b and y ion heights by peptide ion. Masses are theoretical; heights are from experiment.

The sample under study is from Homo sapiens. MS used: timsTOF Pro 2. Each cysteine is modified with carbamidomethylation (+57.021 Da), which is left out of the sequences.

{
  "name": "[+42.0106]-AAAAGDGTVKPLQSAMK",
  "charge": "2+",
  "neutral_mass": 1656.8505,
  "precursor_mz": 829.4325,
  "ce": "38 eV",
  "mz_array": [256.129, 327.166, 349.190, 436.222, 499.215, 677.365, 774.418, 902.513, 1094.584, 1331.699],
  "intensity_array": [40.99, 86.87, 81.98, 47.53, 19.68, 37.70, 100.00, 86.87, 52.44, 59.03],
  "annotation": ["b3", "b4", "y3", "y4", "b6", "y6", "y7", "y8", "b12", "y13"]
}

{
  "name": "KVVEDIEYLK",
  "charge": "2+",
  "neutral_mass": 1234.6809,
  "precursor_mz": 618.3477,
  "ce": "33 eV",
  "mz_array": [228.171, 260.197, 327.239, 423.260, 456.282, 552.303, 571.309, 665.387, 684.393, 780.414, 813.435, 909.456, 976.499, 1008.525, 1089.583, 1107.593],
  "intensity_array": [28.32, 58.94, 15.61, 39.31, 13.29, 39.31, 45.65, 20.23, 16.76, 64.16, 39.89, 96.53, 17.35, 100.00, 25.44, 20.23],
  "annotation": ["b2", "y2", "b3", "y3", "b4", "y4", "b5", "y5", "b6", "y6", "b7", "y7", "b8", "y8", "b9", "y9"]
}

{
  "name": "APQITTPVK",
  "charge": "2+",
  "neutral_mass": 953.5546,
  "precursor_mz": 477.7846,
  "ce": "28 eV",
  "mz_array": [297.156, 343.234, 410.240, 444.282, 545.329, 612.335, 658.413, 786.472, 808.456, 883.525],
  "intensity_array": [15.82, 38.45, 22.63, 11.19, 31.88, 26.51, 100.00, 76.42, 9.49, 18.74],
  "annotation": ["b3", "y3", "b4", "y4", "y5", "b6", "y6", "y7", "b8", "y8"]
}

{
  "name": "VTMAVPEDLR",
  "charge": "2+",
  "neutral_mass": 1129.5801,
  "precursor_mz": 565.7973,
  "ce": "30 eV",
  "mz_array": [288.203, 332.164, 403.201, 403.230, 502.269, 532.273, 629.325, 728.365, 728.394, 799.431, 843.392, 930.471, 1031.519],
  "intensity_array": [29.25, 11.75, 26.64, 10.18, 10.44, 19.58, 100.00, 11.22, 32.64, 26.90, 12.01, 43.60, 6.27],
  "annotation": ["y2", "b3", "b4", "y3", "b5", "y4", "y5", "b7", "y6", "y7", "b8", "y8", "y9"]
}

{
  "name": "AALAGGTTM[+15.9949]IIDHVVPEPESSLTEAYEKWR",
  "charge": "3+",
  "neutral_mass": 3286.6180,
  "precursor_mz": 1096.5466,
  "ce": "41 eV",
  "mz_array": [441.246, 641.825, 733.887, 782.414, 911.436, 960.971, 1079.034, 1195.611, 1218.602],
  "intensity_array": [100.00, 86.96, 100.00, 68.12, 68.12, 85.50, 42.04, 14.49, 82.62],
  "annotation": ["b6", "y10++", "b15++", "b16++", "y15++", "y16++", "y18++", "y9", "b24++"]
}

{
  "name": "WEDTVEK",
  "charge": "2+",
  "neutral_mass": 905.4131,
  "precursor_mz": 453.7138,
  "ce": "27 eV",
  "mz_array": [276.155, 316.129, 375.224, 431.156, 476.271, 532.204, 591.298, 631.272, 720.341, 760.315],
  "intensity_array": [20.75, 5.76, 9.51, 9.51, 7.35, 11.53, 43.38, 6.92, 100.00, 1.44],
  "annotation": ["y2", "b2", "y3", "b3", "y4", "b4", "y5", "b5", "y6", "b6"]
}

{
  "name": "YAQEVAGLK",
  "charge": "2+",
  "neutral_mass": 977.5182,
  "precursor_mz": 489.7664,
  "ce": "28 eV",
  "mz_array": [260.197, 317.218, 363.166, 388.255, 487.324, 492.209, 591.277, 616.366, 719.336, 744.425, 815.462, 832.420],
  "intensity_array": [18.38, 27.29, 15.88, 24.51, 44.02, 12.82, 6.13, 70.75, 25.07, 100.00, 92.77, 10.58],
  "annotation": ["y2", "y3", "b3", "y4", "y5", "b4", "b5", "y6", "b7", "y7", "y8", "b8"]
}

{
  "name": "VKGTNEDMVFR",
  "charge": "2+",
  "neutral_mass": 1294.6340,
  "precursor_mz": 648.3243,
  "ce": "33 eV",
  "mz_array": [386.240, 421.256, 552.296, 629.325, 667.323, 744.352, 796.366, 910.409, 974.461, 1011.456, 1068.478, 1121.530, 1196.573],
  "intensity_array": [61.62, 55.57, 54.54, 61.62, 25.24, 57.57, 10.10, 11.11, 37.38, 51.51, 100.00, 39.40, 21.22],
  "annotation": ["b4", "y3", "y4", "b6", "y5", "b7", "y6", "y7", "b9", "y8", "y9", "b10", "y10"]
}